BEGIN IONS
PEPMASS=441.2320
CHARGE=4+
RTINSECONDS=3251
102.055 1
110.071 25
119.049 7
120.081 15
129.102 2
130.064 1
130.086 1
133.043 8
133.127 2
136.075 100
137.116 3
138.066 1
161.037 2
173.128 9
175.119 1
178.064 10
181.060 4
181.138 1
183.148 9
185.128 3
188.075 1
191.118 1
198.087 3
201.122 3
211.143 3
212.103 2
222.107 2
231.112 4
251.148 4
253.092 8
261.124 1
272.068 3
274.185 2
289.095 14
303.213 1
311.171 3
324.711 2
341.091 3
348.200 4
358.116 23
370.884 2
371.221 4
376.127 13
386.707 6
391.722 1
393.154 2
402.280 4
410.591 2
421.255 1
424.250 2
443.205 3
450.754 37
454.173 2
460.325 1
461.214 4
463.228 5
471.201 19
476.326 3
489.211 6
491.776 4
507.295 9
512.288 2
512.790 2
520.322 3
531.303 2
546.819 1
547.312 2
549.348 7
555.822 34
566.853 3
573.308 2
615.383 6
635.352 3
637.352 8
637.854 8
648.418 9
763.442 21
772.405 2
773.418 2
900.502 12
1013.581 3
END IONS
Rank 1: C[Carbamidomethyl]QSIYPLHDVFVRK (99%)
Calculated mass: 1760.9032 Da; Explained intensity: 79%
Fragment annotation: imm(H) (110.071); imm(F) (120.081); y1-H2O+ (129.102); y1-NH3+ (130.086); a1+ (133.043); imm(Y) (136.075); int(SI-CO) (173.128); int(PL-CO) (183.148); int(SI) (201.122); int(PL) (211.143); int(LH) (251.148); int(HD) (253.092); int(YP) (261.124); b2-NH3+ (272.068); b2+ (289.095); y2+ (303.213); y5++ (324.711); int(PLH) (348.200); b3-H2O+ (358.116); y9+++ (370.884); b3+ (376.127); y3+ (402.280); y7++ (450.754); a4+ (461.214); int(PLHD) (463.228); b4-H2O+ (471.201); b4+ (489.211); y8++ (507.295); y9-H2O++ (546.819); y9-NH3++ (547.312); y4+ (549.348); y9++ (555.822); y10++ (637.352); y10++ isotope (637.854); y5+ (648.418); y6+ (763.442); y7+ (900.502); y8+ (1013.581)

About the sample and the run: The sample comes from Homo sapiens. Recorded for this sample: extract: whole proteome; method: triplex SILAC (light/medium/heavy), basic reversed-phase fractionation, Q Exactive; silac mix: light lenalidomide 1 uM, medium lenalidomide 10 uM, heavy DMSO; fraction: 20. Ion dissociation was performed by HCD.